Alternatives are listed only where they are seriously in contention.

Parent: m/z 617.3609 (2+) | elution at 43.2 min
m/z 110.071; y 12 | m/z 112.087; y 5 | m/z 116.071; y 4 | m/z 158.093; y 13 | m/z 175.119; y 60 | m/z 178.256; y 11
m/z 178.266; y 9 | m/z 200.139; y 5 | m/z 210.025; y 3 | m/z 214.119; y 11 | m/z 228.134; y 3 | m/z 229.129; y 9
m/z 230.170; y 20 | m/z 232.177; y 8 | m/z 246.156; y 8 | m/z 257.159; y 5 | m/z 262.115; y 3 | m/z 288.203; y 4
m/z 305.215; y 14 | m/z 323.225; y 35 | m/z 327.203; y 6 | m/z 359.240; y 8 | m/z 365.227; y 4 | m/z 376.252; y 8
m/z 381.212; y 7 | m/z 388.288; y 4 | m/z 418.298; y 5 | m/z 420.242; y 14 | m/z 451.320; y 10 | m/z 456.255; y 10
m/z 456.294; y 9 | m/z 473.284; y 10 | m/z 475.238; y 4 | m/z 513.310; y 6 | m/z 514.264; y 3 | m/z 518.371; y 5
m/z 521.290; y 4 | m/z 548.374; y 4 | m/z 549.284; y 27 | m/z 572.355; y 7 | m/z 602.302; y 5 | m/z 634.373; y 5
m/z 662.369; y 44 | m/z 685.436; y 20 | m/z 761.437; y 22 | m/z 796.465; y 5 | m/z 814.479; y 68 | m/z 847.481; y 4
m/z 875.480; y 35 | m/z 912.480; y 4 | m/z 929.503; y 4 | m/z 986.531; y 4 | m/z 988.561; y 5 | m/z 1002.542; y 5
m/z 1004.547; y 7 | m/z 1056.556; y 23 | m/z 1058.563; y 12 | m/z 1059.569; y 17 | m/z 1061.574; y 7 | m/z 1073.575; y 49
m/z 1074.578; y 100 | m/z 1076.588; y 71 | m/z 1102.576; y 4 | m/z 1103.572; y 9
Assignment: [+304.2071]-DEIVNIAR (99%)
Modified residues: a TMTpro tag on the N-terminus | Molecular formula: C47[13C]7H93N13[15N]2O17 | Calculated mass: 1232.7049 Da | Share of listed intensity explained: 46% | Bonds covered: 7 of 7 | Source protein: Large ribosomal subunit protein uL11 (Rpl12, P35979)
Matched peaks: 112.087 -> Imm-R-NH3, 158.093 -> y(1)-NH3, 175.119 -> y(1), 200.139 -> int(NI-CO), 214.119 -> int(VN), 228.134 -> int(NI), 229.129 -> y(2)-NH3, 246.156 -> y(2), 305.215 -> intact tag, 327.203 -> int(IVN), 359.240 -> y(3), 420.242 -> b(1), 456.255 -> y(4)-NH3, 473.284 -> y(4), 521.290 -> a(2), 549.284 -> b(2), 572.355 -> y(5), 634.373 -> a(3), 662.369 -> b(3), 685.436 -> y(6), 761.437 -> b(4), 796.465 -> y(7)-H2O, 814.479 -> y(7), 847.481 -> a(5), 875.480 -> b(5), 988.561 -> b(6)

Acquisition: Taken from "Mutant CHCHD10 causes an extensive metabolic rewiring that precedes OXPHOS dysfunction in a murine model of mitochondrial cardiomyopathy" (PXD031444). The material is from Mus musculus. Recorded for this sample: material: heart. The digest was prepared with trypsin. The mass spectrometer used was Orbitrap Fusion Lumos, with HCD as the fragmentation method.